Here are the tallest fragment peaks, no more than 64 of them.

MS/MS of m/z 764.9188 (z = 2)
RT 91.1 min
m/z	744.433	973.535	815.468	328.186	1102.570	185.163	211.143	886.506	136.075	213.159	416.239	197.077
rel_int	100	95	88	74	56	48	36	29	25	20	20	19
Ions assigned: 744.433 (y8), 815.468 (y9), 886.506 (y10), 973.535 (y11), 1102.570 (y12), 213.159 (b2), 328.186 (b3), 185.163 (a2)
Candidate: VLDVESAAGGTAAVLR
ID confidence: fairly confident, 90%
Formula: C65H113N19O23
Theoretical neutral mass: 1527.8257 Da
Error: -1.7 ppm
Share of listed intensity explained: 84%
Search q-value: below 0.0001
Source protein: Pyrrolo-quinoline quinone repeat domain-containing protein (CHLRE_01g017600v5, A0A2K3E5U2)
Protein positions: 976-991
Species: Chlamydomonas reinhardtii
Precursor neutral mass: 1527.823 Da

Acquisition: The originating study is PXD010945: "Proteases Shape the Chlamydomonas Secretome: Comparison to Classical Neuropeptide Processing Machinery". This sample is of Chlamydomonas reinhardtii origin. Conditions of this sample: material: soluble secretome of mating gametes; extract: SDS-PAGE gel slice, tryptic digest. Protein digestion was performed with trypsin. Mass spectrometer: Orbitrap Fusion.